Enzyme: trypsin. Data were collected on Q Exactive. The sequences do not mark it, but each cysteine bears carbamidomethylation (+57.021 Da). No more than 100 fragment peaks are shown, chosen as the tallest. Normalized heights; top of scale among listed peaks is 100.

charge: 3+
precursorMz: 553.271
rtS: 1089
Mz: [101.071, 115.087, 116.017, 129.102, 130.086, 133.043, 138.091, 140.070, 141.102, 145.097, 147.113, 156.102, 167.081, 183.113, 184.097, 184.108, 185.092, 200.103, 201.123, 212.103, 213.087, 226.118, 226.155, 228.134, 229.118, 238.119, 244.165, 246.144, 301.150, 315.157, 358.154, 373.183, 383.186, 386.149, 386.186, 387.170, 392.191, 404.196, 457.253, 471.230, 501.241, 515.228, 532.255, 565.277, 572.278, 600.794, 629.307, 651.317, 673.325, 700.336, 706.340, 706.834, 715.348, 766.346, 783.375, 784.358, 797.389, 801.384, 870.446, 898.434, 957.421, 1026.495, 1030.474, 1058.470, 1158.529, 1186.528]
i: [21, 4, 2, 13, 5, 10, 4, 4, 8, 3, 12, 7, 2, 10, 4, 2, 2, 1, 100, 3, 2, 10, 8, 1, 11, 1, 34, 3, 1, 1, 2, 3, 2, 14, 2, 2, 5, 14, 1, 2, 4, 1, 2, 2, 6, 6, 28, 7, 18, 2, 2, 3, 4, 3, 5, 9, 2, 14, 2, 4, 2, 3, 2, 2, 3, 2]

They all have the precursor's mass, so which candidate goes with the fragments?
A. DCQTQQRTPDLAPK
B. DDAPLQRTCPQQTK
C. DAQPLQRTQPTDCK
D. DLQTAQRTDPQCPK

D, namely DLQTAQRTDPQCPK.

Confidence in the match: 0.99
Identified fragments: 147.113 -> y1, 244.165 -> y2, 404.196 -> y3, 532.255 -> y4, 629.307 -> y5, 315.157 -> y5(2+), 501.241 -> y8(2+), 565.277 -> y9(2+), 600.794 -> y10(2+), 651.317 -> y11(2+), 715.348 -> y12(2+), 229.118 -> b2, 129.102 -> y1-H2O, 130.086 -> y1-NH3, 226.155 -> y2-H2O, 386.186 -> y3-H2O, 387.170 -> y3-NH3, 515.228 -> y4-NH3, 706.340 -> y12-H2O(2+), 706.834 -> y12-NH3(2+), 201.123 -> a2, 185.092 -> internal-DP-CO, 200.103 -> internal-AQ, 213.087 -> internal-DP, 226.118 -> internal-PQ, 301.150 -> internal-QTA, 373.183 -> internal-RTD, 386.149 -> internal-PQC, 457.253 -> internal-TAQR, 101.071 -> immonium Q, 133.043 -> immonium C(cam)